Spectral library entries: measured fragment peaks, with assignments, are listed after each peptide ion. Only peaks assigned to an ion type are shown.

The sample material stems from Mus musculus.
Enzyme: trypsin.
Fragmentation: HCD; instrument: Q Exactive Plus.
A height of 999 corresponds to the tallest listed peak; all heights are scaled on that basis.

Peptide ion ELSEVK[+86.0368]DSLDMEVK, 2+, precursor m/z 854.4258
102.055(229) a1,
129.102(153) y1-H2O,
130.086(106) y1-NH3,
147.113(219) y1,
183.113(81) internal LS-H2O,
189.087(136) internal SE-CO,
199.072(314) internal SE-H2O,
201.124(179) internal LS,
215.140(824) a2,
217.082(538) internal SE,
225.124(214) b2-H2O,
229.119(96) internal EV,
243.135(275) b2,
246.182(267) y2,
261.090(72) internal ME,
298.140(97) internal SEV-H2O,
312.157(380) b3-H2O,
314.209(81) internal VK[+86.0368],
316.151(169) internal SEV,
330.166(190) b3,
357.215(125) y3-H2O,
375.227(121) y3,
376.118(122) internal DME,
417.201(67) internal K[+86.0368]DS,
431.180(130) internal DSLD,
441.198(248) b4-H2O,
459.211(132) b4,
506.263(365) y4,
530.283(79) internal SEVK[+86.0368],
575.789(63) y9++,
621.289(176) y5,
734.379(145) y6,
821.412(426) y7,
918.438(84) y8-H2O,
919.419(79) y8-NH3,
936.439(999) y8,
1132.555(122) y9-H2O,
1150.570(666) y9,
1249.628(175) y10
Conf.: strong